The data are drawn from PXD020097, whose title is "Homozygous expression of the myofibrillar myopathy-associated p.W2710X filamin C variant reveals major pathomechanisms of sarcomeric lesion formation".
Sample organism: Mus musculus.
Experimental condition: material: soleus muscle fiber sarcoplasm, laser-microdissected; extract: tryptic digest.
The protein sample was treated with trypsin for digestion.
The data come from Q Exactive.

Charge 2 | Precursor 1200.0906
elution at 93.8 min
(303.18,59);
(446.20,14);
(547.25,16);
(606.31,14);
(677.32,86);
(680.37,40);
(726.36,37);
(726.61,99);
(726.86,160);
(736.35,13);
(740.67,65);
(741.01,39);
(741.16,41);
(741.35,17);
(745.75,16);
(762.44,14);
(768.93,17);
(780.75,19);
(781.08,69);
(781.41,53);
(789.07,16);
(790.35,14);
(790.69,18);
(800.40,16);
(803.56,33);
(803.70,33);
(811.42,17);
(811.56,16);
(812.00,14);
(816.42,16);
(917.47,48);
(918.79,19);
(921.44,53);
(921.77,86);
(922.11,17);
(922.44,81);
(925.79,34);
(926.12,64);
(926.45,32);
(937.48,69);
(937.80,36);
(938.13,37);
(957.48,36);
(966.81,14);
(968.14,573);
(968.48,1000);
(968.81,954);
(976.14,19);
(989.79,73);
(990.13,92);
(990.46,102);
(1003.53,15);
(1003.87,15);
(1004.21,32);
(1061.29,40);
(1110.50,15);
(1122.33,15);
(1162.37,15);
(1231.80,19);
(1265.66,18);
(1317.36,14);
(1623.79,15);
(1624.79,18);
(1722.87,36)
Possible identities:
  (+57.02)-ASFTNVVETEFTVTGLVEDQR, toss-up
Ion assignments:
303.18 → y_2
446.20 → b_4-H2O
547.25 → y_4
677.32 → b_6
816.42 → y_7
917.47 → y_8
968.48 → y_17++
1623.79 → y_14
1624.79 → y_14 isotope
1722.87 → y_15